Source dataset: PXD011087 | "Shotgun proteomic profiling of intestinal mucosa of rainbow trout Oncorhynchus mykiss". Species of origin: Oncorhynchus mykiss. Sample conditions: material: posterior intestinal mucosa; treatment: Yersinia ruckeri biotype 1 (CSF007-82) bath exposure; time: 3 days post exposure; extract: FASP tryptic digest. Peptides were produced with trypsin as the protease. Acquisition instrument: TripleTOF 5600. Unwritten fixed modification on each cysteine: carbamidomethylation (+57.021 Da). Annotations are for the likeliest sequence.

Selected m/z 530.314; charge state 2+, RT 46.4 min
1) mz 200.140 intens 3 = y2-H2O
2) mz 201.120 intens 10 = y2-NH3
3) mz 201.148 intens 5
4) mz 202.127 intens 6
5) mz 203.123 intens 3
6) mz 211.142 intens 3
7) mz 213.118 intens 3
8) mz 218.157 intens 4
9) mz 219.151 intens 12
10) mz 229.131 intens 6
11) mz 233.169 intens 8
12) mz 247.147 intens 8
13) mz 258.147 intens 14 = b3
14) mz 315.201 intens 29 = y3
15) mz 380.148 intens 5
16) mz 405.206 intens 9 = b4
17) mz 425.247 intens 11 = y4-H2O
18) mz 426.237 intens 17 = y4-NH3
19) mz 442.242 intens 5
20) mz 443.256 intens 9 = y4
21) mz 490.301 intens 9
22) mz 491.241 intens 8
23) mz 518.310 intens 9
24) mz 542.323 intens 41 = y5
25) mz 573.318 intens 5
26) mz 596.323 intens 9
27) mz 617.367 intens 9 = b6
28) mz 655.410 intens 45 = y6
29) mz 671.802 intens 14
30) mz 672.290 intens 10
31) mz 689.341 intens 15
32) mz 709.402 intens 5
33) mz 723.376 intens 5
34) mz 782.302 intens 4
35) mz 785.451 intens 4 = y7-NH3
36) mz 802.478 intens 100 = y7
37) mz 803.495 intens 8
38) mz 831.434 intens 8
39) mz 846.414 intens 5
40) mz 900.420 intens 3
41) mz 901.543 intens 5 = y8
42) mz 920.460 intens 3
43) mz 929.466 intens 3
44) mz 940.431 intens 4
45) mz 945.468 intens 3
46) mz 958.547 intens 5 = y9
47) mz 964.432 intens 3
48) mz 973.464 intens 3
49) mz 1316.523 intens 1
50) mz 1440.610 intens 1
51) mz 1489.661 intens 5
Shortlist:
- TGVFIVQPAK, 99%
Mods: none
Theoretical neutral mass: 1058.6124 Da
Bonds covered: 7 of 9
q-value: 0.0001
Residues the ladder does not order: P8-K10